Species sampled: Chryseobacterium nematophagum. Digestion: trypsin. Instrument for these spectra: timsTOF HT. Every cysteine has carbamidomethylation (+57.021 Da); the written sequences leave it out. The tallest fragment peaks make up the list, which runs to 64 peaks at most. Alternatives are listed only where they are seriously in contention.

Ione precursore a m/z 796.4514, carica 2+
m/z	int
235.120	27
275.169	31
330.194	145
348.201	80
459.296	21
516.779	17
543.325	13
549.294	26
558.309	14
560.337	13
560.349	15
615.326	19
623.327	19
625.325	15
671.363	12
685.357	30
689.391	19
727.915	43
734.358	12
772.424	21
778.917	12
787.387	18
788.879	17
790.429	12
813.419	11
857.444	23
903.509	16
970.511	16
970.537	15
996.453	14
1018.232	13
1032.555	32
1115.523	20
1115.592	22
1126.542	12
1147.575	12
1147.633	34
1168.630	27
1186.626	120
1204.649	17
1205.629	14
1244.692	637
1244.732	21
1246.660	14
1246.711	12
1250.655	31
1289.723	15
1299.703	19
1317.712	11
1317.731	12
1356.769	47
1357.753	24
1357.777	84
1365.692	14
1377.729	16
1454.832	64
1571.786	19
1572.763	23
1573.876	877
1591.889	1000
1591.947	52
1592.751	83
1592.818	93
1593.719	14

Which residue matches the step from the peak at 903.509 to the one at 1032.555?
Gap 129.046: glutamate (E), residue mass 129.043.

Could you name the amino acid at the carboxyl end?
Lysine, symbol K.

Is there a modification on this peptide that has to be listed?
Negative.

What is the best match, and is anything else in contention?
HPLPPFTLETALQK - 99%

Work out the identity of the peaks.
p at 1591.889, y11 at 1244.692, b3-H2O at 330.194, b11-H2O at 1186.626, y12 at 1357.777, b3 at 348.201, y13 at 1454.832, y13++ at 727.915, y10 at 1147.633, b9 at 1032.555, y2 at 275.169, internal-PPFTLE at 685.357, b2 at 235.120, b10-H2O at 1115.592, b7-H2O at 772.424, y4 at 459.296, y6 at 689.391, b12-H2O at 1299.703, b11 at 1204.649, b9++ at 516.779, b8 at 903.509, a12 at 1289.723, y5 at 560.337, b7 at 790.429, b6-H2O at 671.363, b12 at 1317.712

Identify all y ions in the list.
y2, y4, y5, y6, y10, y11, y12 and y13.

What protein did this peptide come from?
Nuclear transport factor 2 family protein (D1632_15620, A0A3M7L8C2), residues 5 to 18; it is shared, with other genes numbering 1.

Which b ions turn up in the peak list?
b2, b3, b7, b8, b9, b11 and b12.

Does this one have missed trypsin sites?
No, none.